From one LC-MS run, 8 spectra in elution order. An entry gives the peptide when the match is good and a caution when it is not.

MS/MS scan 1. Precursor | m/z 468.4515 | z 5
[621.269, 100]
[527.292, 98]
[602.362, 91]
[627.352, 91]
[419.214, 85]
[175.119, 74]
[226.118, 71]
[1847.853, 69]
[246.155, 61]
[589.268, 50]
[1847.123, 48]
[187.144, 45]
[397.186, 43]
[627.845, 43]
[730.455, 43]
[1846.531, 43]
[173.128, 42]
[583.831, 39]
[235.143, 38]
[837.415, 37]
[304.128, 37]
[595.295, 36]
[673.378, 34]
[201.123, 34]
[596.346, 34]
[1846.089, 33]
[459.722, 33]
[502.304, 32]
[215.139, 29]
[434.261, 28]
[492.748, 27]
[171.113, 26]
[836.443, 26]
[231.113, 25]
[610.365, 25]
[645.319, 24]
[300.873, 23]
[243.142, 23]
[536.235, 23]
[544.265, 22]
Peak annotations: 175.119 y1, 602.362 y6, 730.455 y7, 434.261 y8++, 527.292 y10++, 583.831 y11++, 627.352 y12++, 595.295 b6, 837.415 b8, 419.214 b8++, 492.748 b9++
Assignment: KGHNGTIEFTSLDAHKGVALSR
Probability correct: 0.90

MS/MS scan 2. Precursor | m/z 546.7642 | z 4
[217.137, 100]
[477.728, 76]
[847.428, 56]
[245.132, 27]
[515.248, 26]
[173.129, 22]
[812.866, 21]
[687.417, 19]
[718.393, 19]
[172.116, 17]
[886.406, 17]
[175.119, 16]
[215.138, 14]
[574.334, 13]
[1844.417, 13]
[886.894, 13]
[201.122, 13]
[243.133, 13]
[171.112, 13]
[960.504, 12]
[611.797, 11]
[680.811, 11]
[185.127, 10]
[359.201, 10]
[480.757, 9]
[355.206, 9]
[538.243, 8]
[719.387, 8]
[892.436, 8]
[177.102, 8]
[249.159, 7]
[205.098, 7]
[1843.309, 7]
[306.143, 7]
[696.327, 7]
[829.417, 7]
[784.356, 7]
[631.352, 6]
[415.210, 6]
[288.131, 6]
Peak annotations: 175.119 y1, 359.201 y3, 611.797 y11++, 784.356 y14++, 812.866 y15++, 886.406 y16++, 171.112 b2
Assignment: VALEFGSEEPRHSEAADSPR
Probability correct: 0.90

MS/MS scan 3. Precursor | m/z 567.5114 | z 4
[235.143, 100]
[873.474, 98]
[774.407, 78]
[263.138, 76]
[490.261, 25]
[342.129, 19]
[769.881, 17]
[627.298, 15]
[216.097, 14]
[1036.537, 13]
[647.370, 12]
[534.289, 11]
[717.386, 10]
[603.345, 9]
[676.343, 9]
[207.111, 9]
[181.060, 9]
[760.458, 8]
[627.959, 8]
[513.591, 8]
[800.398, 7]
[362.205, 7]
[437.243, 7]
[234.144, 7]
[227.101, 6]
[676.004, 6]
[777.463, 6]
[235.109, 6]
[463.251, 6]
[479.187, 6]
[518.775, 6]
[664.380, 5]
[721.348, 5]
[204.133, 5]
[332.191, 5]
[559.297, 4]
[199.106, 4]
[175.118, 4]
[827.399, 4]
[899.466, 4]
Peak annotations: 234.144 y2, 362.205 y3, 463.251 y4, 534.289 y5, 647.370 y6, 760.458 y7, 721.348 y12++, 769.881 y13++, 513.591 y13+++, 827.399 y14++, 627.298 y16+++, 216.097 b2
Assignment: SQGDPEDPHDEHYLLATQSK
Probability correct: 0.99
Probably co-isolated: VYVGNLGTGAGK (2+, m/z 568.31): 204.133 y2, 263.138 b2, 332.191 y4, 490.261 y6, 603.345 y7, 717.386 y8, 774.407 y9, 873.474 y10, 1036.537 y11

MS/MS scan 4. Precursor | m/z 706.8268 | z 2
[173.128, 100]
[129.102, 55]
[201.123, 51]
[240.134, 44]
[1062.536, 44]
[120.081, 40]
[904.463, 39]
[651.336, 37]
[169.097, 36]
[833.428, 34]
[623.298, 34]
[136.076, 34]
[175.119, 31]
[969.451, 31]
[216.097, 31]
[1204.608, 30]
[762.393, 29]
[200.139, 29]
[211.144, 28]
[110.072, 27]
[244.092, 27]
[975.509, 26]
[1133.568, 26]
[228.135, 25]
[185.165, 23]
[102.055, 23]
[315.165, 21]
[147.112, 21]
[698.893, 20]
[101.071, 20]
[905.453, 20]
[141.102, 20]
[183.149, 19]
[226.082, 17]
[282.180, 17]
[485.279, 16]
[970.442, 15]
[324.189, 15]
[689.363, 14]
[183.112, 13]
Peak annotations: 147.112 y1, 969.451 y8, 201.123 b2, 315.165 b3, 129.102 y1-H2O, 905.453 y8-CH4SO, 183.112 b2-H2O, 173.128 a2, 102.055 immonium E, 120.081 immonium F
Assignment: TVNEPWTM[Oxidation]GFSK
Probability correct: 0.90

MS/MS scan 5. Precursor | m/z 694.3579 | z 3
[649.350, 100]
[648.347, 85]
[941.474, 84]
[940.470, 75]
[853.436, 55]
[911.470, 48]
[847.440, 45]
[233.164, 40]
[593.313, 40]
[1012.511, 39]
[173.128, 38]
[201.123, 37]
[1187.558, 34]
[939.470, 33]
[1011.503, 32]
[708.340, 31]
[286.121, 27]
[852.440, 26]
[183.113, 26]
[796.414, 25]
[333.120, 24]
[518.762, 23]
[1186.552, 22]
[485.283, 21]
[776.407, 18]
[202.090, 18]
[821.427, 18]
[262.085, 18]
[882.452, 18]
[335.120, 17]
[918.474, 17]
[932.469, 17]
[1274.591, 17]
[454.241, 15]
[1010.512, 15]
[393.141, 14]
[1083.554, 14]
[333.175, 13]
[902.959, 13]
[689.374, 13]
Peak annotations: 932.469 y8, 333.175 b6++, 454.241 b8++, 518.762 b9++, 201.123 y2-NH3, 821.427 y15-H2O++
Assignment: QRHATALEELSEQLEQAK
Probability correct: 0.60

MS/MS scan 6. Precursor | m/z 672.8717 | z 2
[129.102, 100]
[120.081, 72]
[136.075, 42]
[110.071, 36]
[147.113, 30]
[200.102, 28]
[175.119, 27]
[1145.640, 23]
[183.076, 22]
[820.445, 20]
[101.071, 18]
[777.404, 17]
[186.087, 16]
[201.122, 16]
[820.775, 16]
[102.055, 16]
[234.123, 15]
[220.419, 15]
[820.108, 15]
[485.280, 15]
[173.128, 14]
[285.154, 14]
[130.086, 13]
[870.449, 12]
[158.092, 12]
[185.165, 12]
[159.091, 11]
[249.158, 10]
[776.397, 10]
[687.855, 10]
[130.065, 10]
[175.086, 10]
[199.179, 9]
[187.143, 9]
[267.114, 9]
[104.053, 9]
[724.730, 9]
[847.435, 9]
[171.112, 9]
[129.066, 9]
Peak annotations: 147.113 y1, 1145.640 y10, 200.102 b2, 129.102 y1-H2O, 130.086 y1-NH3, 183.076 b2-NH3, 101.071 immonium Q, 102.055 immonium E
Assignment: AQSENLELLSLK
Probability correct: 0.60

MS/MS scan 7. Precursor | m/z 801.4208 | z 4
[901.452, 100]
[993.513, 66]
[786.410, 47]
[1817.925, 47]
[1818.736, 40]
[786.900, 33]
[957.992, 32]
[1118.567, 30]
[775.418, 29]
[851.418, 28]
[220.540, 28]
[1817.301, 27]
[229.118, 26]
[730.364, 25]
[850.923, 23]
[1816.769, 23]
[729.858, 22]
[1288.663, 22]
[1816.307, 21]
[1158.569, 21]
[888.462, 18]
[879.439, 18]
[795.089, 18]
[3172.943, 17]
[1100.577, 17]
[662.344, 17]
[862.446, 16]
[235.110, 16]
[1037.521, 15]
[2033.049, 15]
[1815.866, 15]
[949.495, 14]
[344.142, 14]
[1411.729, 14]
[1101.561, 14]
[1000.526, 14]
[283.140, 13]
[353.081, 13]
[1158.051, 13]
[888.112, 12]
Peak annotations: 729.858 y13++, 786.410 y14++, 850.923 y15++, 901.452 y16++, 957.992 y17++, 993.513 y18++, 1100.577 y20++, 1158.051 y21++, 662.344 b6, 775.418 b7, 1118.567 b10, 1288.663 b12, 949.495 y17-NH3++, 1101.561 b10-NH3, 229.118 internal LD, 344.142 internal LDD, 730.364 y13++ isotope, 851.418 y15++ isotope
Assignment: AKDFSLILDDVAITELSFSREYTAAVEAK
Probability correct: 0.90

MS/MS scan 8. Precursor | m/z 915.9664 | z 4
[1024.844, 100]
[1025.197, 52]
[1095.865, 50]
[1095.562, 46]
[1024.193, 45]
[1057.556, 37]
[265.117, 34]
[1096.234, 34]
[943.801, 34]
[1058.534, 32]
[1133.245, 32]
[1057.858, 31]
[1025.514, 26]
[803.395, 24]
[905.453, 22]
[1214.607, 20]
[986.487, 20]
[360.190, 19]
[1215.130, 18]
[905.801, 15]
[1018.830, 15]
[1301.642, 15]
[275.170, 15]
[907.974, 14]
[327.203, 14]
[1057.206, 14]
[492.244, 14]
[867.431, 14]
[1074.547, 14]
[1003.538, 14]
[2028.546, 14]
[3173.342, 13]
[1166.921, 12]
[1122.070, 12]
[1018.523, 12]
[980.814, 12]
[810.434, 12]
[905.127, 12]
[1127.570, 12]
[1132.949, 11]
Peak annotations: 275.170 y3, 907.974 y16++, 867.431 y24+++, 905.127 y25+++, 986.487 y27+++, 1024.193 y28+++, 1057.206 y29+++, 265.117 b2, 492.244 b4, 1057.556 b28+++, 360.190 b3-H2O, 327.203 internal LNV
Assignment: YTLNVLEDLGDGQKANDDIIVNWVNRTLSEAGK
Probability correct: 0.90

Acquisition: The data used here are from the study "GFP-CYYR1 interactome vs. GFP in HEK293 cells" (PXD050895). Organism of origin: Homo sapiens. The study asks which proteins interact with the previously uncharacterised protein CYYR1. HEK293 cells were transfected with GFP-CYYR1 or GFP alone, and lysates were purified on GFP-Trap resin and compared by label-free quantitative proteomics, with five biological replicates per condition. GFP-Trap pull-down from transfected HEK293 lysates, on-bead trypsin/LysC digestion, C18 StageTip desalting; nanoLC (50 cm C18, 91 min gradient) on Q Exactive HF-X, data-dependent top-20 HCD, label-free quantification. The sample: strain: HEK293; material: cell lysate; extract: GFP-Trap affinity pull-down. The proteins underwent trypsin digestion. The spectra come from Q Exactive HF-X, and fragmentation was by HCD.